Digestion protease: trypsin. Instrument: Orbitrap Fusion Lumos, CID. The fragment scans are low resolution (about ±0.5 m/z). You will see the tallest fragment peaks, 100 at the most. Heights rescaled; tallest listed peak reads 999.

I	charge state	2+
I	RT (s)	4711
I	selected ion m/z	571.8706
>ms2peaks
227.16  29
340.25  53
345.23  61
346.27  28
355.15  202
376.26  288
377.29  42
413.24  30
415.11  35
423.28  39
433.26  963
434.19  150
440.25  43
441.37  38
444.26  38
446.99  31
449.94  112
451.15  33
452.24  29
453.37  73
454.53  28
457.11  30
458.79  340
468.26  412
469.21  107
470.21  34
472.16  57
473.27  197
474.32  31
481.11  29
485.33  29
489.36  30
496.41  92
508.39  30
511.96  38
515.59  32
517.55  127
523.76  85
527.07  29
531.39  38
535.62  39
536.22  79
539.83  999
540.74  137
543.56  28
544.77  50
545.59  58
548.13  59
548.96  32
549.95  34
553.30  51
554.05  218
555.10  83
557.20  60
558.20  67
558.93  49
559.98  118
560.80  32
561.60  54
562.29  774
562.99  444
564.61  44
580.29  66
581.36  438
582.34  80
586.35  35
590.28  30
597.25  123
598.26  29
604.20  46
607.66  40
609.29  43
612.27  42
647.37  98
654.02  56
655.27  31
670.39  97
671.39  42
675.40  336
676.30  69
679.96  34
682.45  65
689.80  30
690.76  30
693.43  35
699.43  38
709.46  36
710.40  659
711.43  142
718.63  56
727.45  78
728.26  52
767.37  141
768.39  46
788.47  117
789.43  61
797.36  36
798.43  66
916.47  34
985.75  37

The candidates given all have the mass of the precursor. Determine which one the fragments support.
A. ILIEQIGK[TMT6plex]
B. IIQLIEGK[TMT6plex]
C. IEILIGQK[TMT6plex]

Best fit: B
Matches (b and y ions) = 11 for A, 14 for B and 7 for C.

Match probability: 99%
Explained peaks: 433.26 (y2), 562.29 (y3), 710.40 (b6), 562.99 (p-H2O(2+)), 581.36 (b5), 468.26 (b4), 458.79 (y6(2+)), 675.40 (y4), 376.26 (y1), 355.15 (b3), 434.19 (y2 isotope), 711.43 (b6 isotope), 767.37 (b7), 788.47 (y5), 449.94 (y6-H2O(2+)), 469.21 (b4 isotope), 582.34 (b5 isotope), 676.30 (y4 isotope), 789.43 (y5 isotope), 768.39 (b7 isotope), 377.29 (y1 isotope), 693.43 (b6-NH3), 916.47 (y6), 227.16 (b2)